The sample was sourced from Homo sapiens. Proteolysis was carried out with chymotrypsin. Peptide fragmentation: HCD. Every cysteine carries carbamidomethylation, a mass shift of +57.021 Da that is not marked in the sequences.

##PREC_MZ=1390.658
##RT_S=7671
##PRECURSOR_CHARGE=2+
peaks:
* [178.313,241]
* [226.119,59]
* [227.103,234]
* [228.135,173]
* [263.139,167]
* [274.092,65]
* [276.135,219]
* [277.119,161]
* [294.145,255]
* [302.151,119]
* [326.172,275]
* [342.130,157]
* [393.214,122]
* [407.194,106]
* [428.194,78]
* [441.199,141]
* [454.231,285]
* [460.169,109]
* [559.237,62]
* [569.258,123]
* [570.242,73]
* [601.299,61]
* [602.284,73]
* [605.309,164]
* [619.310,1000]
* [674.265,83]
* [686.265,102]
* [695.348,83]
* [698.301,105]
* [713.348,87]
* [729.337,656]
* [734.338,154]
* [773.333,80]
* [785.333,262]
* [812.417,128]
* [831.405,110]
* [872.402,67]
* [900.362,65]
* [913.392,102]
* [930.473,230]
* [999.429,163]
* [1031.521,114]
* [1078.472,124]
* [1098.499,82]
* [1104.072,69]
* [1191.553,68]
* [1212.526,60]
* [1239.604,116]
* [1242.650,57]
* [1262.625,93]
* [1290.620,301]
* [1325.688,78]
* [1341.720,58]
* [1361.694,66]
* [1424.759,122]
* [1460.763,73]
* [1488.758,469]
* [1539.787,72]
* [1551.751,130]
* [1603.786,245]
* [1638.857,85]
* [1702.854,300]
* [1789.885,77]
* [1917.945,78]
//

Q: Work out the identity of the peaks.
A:
y2 +QF 294.145
y3 +V 393.214
y5 +PE 619.310
y6 +D 734.338
y9 +SQE 1078.472
b5 605.309
b7 +PE 831.405
b8 +V 930.473
b9 +T 1031.521
b10 +C 1191.553
b11 +V 1290.620
b12^2+ +V 695.348
b13 +V 1488.758
b14 +D 1603.786
b15 +V 1702.854
b16 +S 1789.885
b17 +Q 1917.945
y2-H2O 276.135
y2-NH3 277.119
y5-H2O 601.299
y5-NH3 602.284
b12-CH4SO 1325.688
b13-CH4SO 1424.759
b14-CH4SO 1539.787
b15-CH4SO 1638.857
a11 1262.625
a13 1460.763
internal PE 227.103
internal VQ 228.135
internal PEV 326.172
internal EDP 342.130
internal DPEV 441.199
internal PEVQ 454.231
internal SQED 460.169

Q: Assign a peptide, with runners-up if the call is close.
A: M[Oxidation]ISRTPEVTCVVVDVSQEDPEVQF, 99%

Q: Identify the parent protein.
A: Immunoglobulin heavy constant gamma 4 (IGHG4, P01861), residues 132 to 155.

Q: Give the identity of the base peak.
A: The ion at m/z 619.310 is y5, corresponding to the last 5 residues (PEVQF), charge 1+.

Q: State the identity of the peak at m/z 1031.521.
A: The ion at m/z 1031.521 is b9, corresponding to the first 9 residues (MISRTPEVT), charge 1+.